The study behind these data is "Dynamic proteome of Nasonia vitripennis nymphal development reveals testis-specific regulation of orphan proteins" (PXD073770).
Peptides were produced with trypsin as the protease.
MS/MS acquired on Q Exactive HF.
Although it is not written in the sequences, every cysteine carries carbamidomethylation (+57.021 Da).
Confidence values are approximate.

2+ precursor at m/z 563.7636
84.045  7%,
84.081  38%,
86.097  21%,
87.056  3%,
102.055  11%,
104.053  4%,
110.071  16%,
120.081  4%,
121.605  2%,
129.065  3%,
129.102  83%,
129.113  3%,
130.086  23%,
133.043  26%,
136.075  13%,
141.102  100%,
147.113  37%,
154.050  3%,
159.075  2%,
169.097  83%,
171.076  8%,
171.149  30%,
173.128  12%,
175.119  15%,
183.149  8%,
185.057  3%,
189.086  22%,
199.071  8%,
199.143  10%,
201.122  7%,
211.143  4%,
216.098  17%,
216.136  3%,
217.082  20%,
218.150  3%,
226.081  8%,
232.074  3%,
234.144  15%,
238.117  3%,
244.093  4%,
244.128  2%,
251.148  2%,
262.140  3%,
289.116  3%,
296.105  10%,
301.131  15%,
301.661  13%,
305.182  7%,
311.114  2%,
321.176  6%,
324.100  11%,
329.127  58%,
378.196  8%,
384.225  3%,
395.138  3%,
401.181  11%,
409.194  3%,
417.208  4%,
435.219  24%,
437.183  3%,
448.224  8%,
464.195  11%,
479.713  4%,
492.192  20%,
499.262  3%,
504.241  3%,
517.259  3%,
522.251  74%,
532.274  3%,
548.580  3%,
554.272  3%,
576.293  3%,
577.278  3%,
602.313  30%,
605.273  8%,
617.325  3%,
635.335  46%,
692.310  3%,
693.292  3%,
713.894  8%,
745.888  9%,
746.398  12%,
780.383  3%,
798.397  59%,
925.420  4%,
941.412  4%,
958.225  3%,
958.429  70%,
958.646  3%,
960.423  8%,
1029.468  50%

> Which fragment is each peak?
a2: 141.102
y1-H2O: 129.102
b2: 169.097
y6: 522.251
y9: 958.429
y8: 798.397
b3: 329.127
y10: 1029.468
y7: 635.335
Imm-K-NH3: 84.081
y1: 147.113
Imm-C(cam): 133.043
y5: 435.219
y1-NH3: 130.086
Imm-L/I: 86.097
b4: 492.192
a3: 301.131
y2: 234.144
Imm-Y: 136.075
internal-IS-CO: 173.128
internal-CY: 324.100
a4: 464.195
internal-CY-CO: 296.105
b5: 605.273
y4: 378.196
internal-IS: 201.122
y3: 321.176
y9 2+: 479.713
y5-H2O: 417.208
a5: 577.278
y2-H2O: 216.136
internal-CYI: 437.183
internal-AC: 232.074
internal-ACY: 395.138
b6: 692.310
internal-SGGS: 289.116
y7-H2O: 617.325
y6-H2O: 504.241
y8-H2O: 780.383
b3-H2O: 311.114

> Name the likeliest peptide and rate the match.
PACYISGGSSK
Chance of being right: 0.99

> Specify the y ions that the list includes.
y1, y2, y3, y4, y5, y6, y7, y8, y9 and y10.

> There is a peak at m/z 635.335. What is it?
m/z 635.335 represents y7, namely the last 7 residues (ISGGSSK), charge 1+.

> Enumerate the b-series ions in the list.
b2, b3, b4, b5 and b6.

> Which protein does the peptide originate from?
protein-synthesizing GTPase (100123987, A0A7M7G8F3), residues 100 to 110.